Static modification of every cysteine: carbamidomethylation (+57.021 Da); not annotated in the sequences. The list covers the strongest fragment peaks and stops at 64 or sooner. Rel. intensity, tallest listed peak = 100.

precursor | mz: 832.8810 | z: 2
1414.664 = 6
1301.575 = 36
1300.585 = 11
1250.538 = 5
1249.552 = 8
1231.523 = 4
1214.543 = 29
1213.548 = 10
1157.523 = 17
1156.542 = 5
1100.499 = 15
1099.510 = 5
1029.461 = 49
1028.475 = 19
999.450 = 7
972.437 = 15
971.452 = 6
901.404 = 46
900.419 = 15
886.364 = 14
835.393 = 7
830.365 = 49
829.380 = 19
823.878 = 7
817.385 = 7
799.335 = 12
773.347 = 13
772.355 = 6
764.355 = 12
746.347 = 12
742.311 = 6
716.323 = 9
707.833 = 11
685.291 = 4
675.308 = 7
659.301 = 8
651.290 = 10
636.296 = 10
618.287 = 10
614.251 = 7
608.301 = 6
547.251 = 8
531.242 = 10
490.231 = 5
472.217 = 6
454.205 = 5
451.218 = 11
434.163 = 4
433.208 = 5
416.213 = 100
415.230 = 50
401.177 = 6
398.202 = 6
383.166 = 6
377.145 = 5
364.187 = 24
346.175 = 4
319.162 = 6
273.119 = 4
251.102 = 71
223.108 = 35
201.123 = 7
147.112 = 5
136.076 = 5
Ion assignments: 147.112 y(1) +K, 319.162 y(3) +GN[+0.9840], 416.213 y(4) +P, 531.242 y(5) +D, 659.301 y(7) +GA, 716.323 y(8) +G, 773.347 y(9) +G, 830.365 y(10) +G, 901.404 y(11) +A, 972.437 y(12) +A, 1029.461 y(13) +G, 1100.499 y(14) +A, 1157.523 y(15) +G, 1214.543 y(16) +G, 1301.575 y(17) +S, 651.290 y(17)(2+), 1414.664 y(18) +L, 707.833 y(18)(2+), 251.102 b(2) +SY, 364.187 b(3) +L, 451.218 b(4) +S, 636.296 b(7) +GGA, 764.355 b(9) +GA, 835.393 b(10) +A, 1249.552 b(16), 398.202 y(4)-H2O, 346.175 b(3)-H2O, 433.208 b(4)-H2O, 490.231 b(5)-H2O, 547.251 b(6)-H2O, 618.287 b(7)-H2O, 675.308 b(8)-H2O, 746.347 b(9)-H2O, 817.385 b(10)-H2O, 1231.523 b(16)-H2O, 223.108 a(2), 608.301 a(7), 823.878 precursor-H2O(2+), 201.123 internal LS, 273.119 internal SGGA, 136.076 Y immonium
Peptide matches:
- SYLSGGAGAAGGGGADPGN[+0.9840]K (99%)
Formula: C68H105N21O28; Calculated mass: 1663.7438 Da; Share of listed intensity explained: 75%; Cleavages seen: 16 of 19; Source protein: Transcriptional repressor protein YY1 (YY1, P25490); Location: 184-203; Taxon: Homo sapiens; Neutral mass: 1663.747 Da; Order taken from the database: S1-Y2, G14-A15, G18-N19

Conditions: Taxonomy: Homo sapiens. The sample: strain: U2OS; extract: His10-SUMO-2 conjugate purification (denaturing). The proteins were cleaved with trypsin. Ion dissociation was performed by HCD.